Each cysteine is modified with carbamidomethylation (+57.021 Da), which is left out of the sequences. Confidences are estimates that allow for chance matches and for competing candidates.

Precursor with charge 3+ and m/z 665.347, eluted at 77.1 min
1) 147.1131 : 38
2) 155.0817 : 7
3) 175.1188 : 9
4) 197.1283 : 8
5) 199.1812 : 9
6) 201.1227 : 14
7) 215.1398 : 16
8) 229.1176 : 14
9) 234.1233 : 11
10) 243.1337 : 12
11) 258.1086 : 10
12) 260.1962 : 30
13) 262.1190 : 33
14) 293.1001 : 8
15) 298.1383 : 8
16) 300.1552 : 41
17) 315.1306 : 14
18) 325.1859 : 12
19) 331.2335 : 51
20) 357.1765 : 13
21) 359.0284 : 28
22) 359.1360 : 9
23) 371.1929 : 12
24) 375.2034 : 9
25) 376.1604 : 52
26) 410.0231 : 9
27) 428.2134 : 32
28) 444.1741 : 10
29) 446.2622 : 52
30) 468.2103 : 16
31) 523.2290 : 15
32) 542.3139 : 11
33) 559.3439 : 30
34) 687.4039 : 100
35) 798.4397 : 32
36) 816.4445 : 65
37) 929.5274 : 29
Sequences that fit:
1. FNNFINDSLLEGAIDALK	high
Mods: none | Chemical formula: C90H140N22O29 | Theoretical neutral mass: 1993.0157 Da | Cleavages seen: 11 of 17 | Protein: 6,7-dimethyl-8-ribityllumazine synthase (ribH, A6T5E8) | Position in protein: 22-39 | Protein's organism: Klebsiella pneumoniae | Neutral mass: 1993.019 Da | Residues the ladder does not order: F1-N2, I5-L9, G12-A13
Assigned peaks: 147.1131 = y1; 201.1227 = int SL; 215.1398 = int LE-CO; 229.1176 = int ID; 234.1233 = a2; 243.1337 = int LE; 258.1086 = int EGA; 260.1962 = y2; 262.1190 = b2; 300.1552 = int LEG; 331.2335 = y3; 357.1765 = int GAID; 359.1360 = b3-NH3; 371.1929 = int LEGA; 375.2034 = int NFI; 376.1604 = b3; 446.2622 = y4; 523.2290 = b4; 542.3139 = y5-NH3; 559.3439 = y5; 687.4039 = y7; 798.4397 = y8-H2O; 816.4445 = y8; 929.5274 = y9

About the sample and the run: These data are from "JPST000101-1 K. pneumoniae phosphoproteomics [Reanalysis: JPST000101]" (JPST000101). The sample originates from Klebsiella pneumoniae. The sample: extract: phosphopeptide enrichment. The protease used was trypsin. Acquisition was done on TripleTOF 5600.